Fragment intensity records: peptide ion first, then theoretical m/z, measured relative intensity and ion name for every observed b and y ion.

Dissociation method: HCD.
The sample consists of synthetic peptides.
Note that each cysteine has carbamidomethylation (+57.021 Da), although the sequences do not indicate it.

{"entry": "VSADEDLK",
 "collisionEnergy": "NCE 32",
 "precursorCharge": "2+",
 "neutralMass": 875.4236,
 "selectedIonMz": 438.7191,
 "mz": [147.1128, 187.1077, 260.1969, 373.1718, 375.2238, 389.1849, 502.2144, 504.2664, 617.2413, 619.2933, 690.3304, 777.3625],
 "ab": [12, 21, 38, 1, 12, 1, 1, 18, 1, 19, 50, 100],
 "ann": ["y1", "b2", "y2", "b4", "y3", "y7(2+)", "b5", "y4", "b6", "y5", "y6", "y7"]}

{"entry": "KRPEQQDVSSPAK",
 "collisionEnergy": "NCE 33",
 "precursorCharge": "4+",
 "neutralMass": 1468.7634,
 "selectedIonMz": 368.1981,
 "mz": [147.1128, 158.1050, 218.1499, 285.2033, 315.2027, 320.1823, 402.2347, 441.7250, 489.2667, 511.2987, 639.3573, 882.4428],
 "ab": [50, 11, 37, 15, 100, 36, 26, 60, 57, 14, 15, 14],
 "ann": ["y1", "y3(2+)", "y2", "b2", "y3", "b5(2+)", "y4", "b7(2+)", "y5", "b4", "b5", "b7"]}

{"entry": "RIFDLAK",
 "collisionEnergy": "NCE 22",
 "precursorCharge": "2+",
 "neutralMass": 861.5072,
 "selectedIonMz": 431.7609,
 "mz": [147.1128, 218.1499, 266.6476, 270.1924, 323.1896, 331.2340, 358.7081, 417.2609, 446.2609, 532.2878, 593.3293, 645.3719, 706.4134, 716.4090],
 "ab": [52, 19, 1, 1, 1, 62, 1, 2, 1, 100, 1, 42, 2, 87],
 "ann": ["y1", "y2", "b4(2+)", "b2", "b5(2+)", "y3", "b6(2+)", "b3", "y4", "b4", "y5", "b5", "y6", "b6"]}

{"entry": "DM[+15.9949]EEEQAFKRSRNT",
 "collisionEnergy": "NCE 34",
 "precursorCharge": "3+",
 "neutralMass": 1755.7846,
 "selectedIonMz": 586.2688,
 "mz": [120.0655, 234.1084, 263.0696, 317.1750, 381.2225, 390.2096, 392.1122, 454.7567, 477.2416, 490.2752, 521.1548, 554.3045, 618.8258, 683.3471, 747.8684],
 "ab": [2, 1, 28, 2, 2, 1, 6, 5, 2, 8, 1, 24, 41, 57, 100],
 "ann": ["y1", "y2", "b2", "y5(2+)", "y6(2+)", "y3", "b3", "y7(2+)", "y4", "y8(2+)", "b4", "y9(2+)", "y10(2+)", "y11(2+)", "y12(2+)"]}

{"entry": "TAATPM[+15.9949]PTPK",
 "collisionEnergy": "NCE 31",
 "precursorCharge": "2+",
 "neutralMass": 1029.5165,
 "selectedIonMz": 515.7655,
 "mz": [147.1128, 173.0921, 244.1292, 244.1656, 343.6807, 345.1768, 394.2046, 442.2660, 589.3014, 686.3542, 787.4019, 858.4390, 929.4761],
 "ab": [8, 100, 39, 12, 29, 17, 6, 13, 3, 98, 35, 83, 6],
 "ann": ["y1", "b2", "b3", "y2", "y6(2+)", "b4", "y7(2+)", "y4", "y5", "y6", "y7", "y8", "y9"]}

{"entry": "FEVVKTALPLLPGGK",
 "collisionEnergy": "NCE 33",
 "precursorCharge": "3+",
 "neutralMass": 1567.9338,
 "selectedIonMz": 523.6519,
 "mz": [147.1128, 179.6079, 204.1343, 261.1557, 277.1183, 341.2183, 358.2085, 376.1867, 388.2211, 444.7631, 471.2926, 475.2551, 493.2895, 547.8502, 584.3766, 597.3845, 603.3501, 646.9186, 681.4294, 704.3978, 711.4399, 775.4349, 794.5134, 865.5505, 888.5189, 966.5983, 1094.6932, 1098.6558],
 "ab": [6, 2, 5, 8, 36, 51, 100, 14, 2, 1, 27, 5, 4, 8, 14, 1, 2, 5, 55, 3, 3, 13, 3, 3, 10, 6, 3, 3],
 "ann": ["y1", "y4(2+)", "y2", "y3", "b2", "y7(2+)", "y4", "b3", "b7(2+)", "b8(2+)", "y5", "b4", "b9(2+)", "y11(2+)", "y6", "y12(2+)", "b5", "y13(2+)", "y7", "b6", "y14(2+)", "b7", "y8", "y9", "b8", "y10", "y11", "b10"]}

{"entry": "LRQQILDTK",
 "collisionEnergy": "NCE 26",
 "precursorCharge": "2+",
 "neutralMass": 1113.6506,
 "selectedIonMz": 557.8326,
 "mz": [147.1128, 248.1605, 363.1874, 434.2560, 476.2715, 484.7798, 639.3937, 752.4777, 845.4727, 867.5047, 968.5524],
 "ab": [7, 76, 7, 2, 4, 1, 7, 11, 1, 100, 12],
 "ann": ["y1", "y2", "y3", "b7(2+)", "y4", "b8(2+)", "b5", "b6", "y7", "b7", "b8"]}

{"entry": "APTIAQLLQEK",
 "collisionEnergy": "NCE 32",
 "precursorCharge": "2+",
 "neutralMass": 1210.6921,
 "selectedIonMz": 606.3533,
 "mz": [147.1128, 169.0972, 270.1448, 276.1554, 379.7240, 383.2289, 404.2140, 415.2425, 454.2660, 471.7846, 517.2980, 570.8348, 582.3246, 630.3821, 695.4086, 758.4407, 808.4927, 829.4778, 936.5513, 942.5618, 1043.6095, 1065.5939, 1140.6624],
 "ab": [12, 54, 69, 20, 1, 26, 31, 2, 8, 2, 39, 54, 4, 28, 4, 28, 2, 100, 1, 38, 44, 1, 3],
 "ann": ["y1", "b2", "b3", "y2", "y6(2+)", "b4", "y3", "y7(2+)", "b5", "y8(2+)", "y4", "y10(2+)", "b6", "y5", "b7", "y6", "b8", "y7", "b9", "y8", "y9", "b10", "y10"]}